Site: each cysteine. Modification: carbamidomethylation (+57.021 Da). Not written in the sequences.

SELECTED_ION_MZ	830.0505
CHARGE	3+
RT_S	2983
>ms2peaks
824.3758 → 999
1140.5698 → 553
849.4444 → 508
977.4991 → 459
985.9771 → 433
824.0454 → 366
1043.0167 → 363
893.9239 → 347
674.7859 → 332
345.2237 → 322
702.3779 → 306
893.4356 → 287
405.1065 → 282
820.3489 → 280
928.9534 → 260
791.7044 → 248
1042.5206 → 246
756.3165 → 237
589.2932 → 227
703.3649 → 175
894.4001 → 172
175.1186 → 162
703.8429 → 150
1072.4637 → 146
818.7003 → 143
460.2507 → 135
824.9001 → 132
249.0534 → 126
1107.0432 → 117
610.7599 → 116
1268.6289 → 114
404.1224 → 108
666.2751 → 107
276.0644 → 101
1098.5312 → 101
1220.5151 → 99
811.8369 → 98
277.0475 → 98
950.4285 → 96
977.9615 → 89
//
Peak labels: 175.12 -> y1, 345.22 -> y3, 460.25 -> y4, 589.29 -> y5, 702.38 -> y6, 849.44 -> y7, 977.50 -> y8, 1140.57 -> y9, 1268.63 -> y10, 824.90 -> y13++, 893.44 -> y14++, 928.95 -> y15++, 985.98 -> y16++, 1042.52 -> y17++, 1107.04 -> y18++, 791.70 -> y19+++, 276.06 -> b2, 405.11 -> b3, 1220.52 -> b10, 610.76 -> b10++, 674.79 -> b11++, 756.32 -> b12++, 820.35 -> b13++, 950.43 -> b15++, 1072.46 -> b17++, 1098.53 -> y18-NH3++, 666.28 -> b11-NH3++, 811.84 -> b13-NH3++, 824.05 -> precursor-H2O+++, 824.38 -> precursor-NH3+++, 1043.02 -> y17++ isotope
Hits:
- DCQ[Deamidated]LNAHKDHQYQFLEDAVR, 95%
Modifications: deamidation on Q3
Mass error: +2.4 ppm
Matched intensity: 85%
Protein match: Transcription intermediary factor 1-beta (TRIM28, Q13263)
Position in protein: 231-250
Taxon: Homo sapiens
Precursor neutral mass: 2487.130 Da

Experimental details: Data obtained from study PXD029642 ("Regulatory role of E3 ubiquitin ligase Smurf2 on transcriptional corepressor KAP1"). The sample derives from Homo sapiens. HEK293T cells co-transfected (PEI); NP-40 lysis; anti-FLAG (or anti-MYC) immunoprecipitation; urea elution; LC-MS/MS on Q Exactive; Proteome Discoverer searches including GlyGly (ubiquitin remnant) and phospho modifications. Experimental condition: strain: HEK293T; material: cells; genotype: FLAG-KAP1 overexpression. Enzyme used for proteolysis: trypsin. Data were collected with HCD fragmentation on Q Exactive.